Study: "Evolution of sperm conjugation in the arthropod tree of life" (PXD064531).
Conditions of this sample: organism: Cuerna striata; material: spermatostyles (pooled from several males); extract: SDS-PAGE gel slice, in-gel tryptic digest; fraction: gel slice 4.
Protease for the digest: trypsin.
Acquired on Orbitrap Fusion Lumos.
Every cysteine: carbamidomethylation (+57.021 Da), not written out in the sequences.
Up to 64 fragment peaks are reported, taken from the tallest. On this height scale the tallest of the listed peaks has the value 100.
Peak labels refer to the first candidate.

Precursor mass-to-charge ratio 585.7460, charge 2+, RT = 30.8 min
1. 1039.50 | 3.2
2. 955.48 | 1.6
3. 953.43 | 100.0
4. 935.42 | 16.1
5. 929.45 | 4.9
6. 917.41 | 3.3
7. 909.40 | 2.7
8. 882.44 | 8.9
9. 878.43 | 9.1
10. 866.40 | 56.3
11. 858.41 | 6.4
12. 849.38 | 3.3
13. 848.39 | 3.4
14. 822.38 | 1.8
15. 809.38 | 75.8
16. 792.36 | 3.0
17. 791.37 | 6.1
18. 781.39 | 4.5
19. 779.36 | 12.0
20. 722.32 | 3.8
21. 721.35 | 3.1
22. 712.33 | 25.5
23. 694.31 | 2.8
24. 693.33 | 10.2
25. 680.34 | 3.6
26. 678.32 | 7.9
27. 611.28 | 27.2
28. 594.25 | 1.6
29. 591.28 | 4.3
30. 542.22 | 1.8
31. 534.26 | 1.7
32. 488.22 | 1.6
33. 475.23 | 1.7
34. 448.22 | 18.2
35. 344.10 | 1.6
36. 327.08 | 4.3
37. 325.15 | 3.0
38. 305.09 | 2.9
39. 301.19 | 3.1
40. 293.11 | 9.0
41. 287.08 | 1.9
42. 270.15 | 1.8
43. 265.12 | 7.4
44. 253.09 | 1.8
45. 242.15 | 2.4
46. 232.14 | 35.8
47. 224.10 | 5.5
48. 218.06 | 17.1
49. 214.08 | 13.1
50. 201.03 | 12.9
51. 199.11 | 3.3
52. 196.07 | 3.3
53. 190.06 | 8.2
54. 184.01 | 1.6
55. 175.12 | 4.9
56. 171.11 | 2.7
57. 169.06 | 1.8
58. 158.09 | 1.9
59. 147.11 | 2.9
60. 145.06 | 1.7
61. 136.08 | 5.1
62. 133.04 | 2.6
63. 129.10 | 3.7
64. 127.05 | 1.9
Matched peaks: 175.12 y1; 232.14 y2; 448.22 y4; 611.28 y5; 712.33 y6; 809.38 y7; 866.40 y8; 953.43 y9; 218.06 b2; 305.09 b3; 158.09 y1-NH3; 594.25 y5-NH3; 694.31 y6-H2O; 791.37 y7-H2O; 792.36 y7-NH3; 848.39 y8-H2O; 935.42 y9-H2O; 287.08 b3-H2O; 344.10 b4-H2O; 190.06 a2; 127.05 int. SG-H2O; 145.06 int. SG; 171.11 int. PT-CO; 199.11 int. PT; 265.12 int. TY; 133.04 C(cam) immonium; 136.08 Y immonium
Candidate peptides:
#1 GCSGPTYTDGR 99%
Mods: only the fixed ones
Formula: C46H71N15O19S
Monoisotopic mass: 1169.4771 Da
Precursor mass error: +0.3 ppm
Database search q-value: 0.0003
Stretches of unproven order: G1-C2, T8-D9